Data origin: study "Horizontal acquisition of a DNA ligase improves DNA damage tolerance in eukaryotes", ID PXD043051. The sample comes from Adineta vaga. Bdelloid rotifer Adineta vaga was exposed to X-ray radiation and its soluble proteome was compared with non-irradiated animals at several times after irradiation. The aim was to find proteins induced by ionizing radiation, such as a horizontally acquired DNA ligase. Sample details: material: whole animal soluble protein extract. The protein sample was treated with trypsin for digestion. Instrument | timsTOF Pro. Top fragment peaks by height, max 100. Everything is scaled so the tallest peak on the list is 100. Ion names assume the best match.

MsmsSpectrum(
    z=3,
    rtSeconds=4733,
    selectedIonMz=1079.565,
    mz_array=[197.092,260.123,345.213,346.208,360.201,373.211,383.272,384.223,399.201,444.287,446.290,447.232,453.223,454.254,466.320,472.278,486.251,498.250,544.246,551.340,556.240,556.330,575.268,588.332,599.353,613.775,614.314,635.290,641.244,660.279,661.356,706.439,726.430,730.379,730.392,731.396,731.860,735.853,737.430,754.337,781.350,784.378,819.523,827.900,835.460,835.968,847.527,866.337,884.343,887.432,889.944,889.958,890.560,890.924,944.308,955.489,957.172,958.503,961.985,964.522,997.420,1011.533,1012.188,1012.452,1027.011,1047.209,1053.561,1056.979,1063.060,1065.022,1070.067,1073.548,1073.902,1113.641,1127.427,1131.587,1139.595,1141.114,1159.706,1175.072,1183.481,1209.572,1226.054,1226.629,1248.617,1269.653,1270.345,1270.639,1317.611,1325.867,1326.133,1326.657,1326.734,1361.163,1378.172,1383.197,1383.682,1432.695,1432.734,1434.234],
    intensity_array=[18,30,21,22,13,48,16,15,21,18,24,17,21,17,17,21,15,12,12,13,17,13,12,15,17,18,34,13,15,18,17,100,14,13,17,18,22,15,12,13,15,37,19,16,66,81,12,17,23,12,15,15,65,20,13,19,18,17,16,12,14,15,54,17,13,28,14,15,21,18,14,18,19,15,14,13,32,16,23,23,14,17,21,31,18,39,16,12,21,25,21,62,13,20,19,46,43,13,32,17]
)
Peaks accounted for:
* 706.439 = y6
* 819.523 = y7
* 890.560 = y8
* 730.392 = y12++
* 835.460 = y14++
* 1139.595 = y20++
* 1326.657 = y24++
* 1432.734 = y26++
* 260.123 = b3
* 373.211 = b4
* 472.278 = b5
* 784.378 = b16++
* 1209.572 = b23++
* 1383.197 = b26++
* 345.213 = y6-NH3++
* 961.985 = b19-H2O++
* 1073.548 = precursor-H2O+++
* 835.968 = y14++ 13C
Interpretation: TTGIVLDSGDGVTHDVPIYE[Carbamidomethyl]GYALPHAILR
Estimated confidence: 35%
Other possibilities: nothing close